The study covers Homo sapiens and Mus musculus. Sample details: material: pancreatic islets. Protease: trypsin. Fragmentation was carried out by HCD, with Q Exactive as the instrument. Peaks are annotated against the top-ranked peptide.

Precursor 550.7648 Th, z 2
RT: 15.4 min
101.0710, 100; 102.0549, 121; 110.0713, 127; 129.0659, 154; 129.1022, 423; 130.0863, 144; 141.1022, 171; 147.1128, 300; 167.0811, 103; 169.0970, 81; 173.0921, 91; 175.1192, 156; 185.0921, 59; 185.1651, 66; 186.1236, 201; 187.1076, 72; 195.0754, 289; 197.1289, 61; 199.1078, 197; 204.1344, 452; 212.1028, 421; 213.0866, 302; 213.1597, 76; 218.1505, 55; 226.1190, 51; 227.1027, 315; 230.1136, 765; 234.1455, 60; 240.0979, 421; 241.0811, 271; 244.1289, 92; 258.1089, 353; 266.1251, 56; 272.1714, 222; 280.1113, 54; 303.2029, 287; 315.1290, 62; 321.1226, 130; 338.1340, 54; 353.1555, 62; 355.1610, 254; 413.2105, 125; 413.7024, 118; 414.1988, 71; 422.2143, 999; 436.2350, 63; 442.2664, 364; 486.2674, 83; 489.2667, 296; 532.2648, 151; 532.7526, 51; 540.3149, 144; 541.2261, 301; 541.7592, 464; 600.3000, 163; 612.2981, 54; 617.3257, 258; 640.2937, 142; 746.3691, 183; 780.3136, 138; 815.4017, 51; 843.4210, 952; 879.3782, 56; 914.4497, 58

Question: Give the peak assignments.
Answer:
147.1128 y1
204.1344 y2
303.2029 y3
489.2667 y5
617.3257 y6
746.3691 y7
843.4210 y8
422.2143 y8 2+
258.1089 b2
355.1610 b3
129.1022 y1-H2O
130.0863 y1-NH3
186.1236 y2-H2O
187.1076 y2-NH3
600.3000 y6-NH3
413.2105 y8-H2O 2+
413.7024 y8-NH3 2+
240.0979 b2-H2O
241.0811 b2-NH3
338.1340 b3-NH3
780.3136 b7-H2O
879.3782 b8-H2O
101.0710 a1
230.1136 a2
541.7592 precursor-H2O 2+
199.1078 internal EP-CO
227.1027 internal EP
315.1290 internal EQG
414.1988 internal QGEV
541.2261 internal PEQGE
640.2937 internal PEQGEV
102.0549 immonium E

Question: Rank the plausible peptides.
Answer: QEPEQGEVGK (99%)

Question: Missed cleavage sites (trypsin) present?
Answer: It has none.

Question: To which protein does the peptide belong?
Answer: Solute carrier family 38 member 10 (SLC38A10, Q9HBR0, Homo sapiens), residues 550 to 559.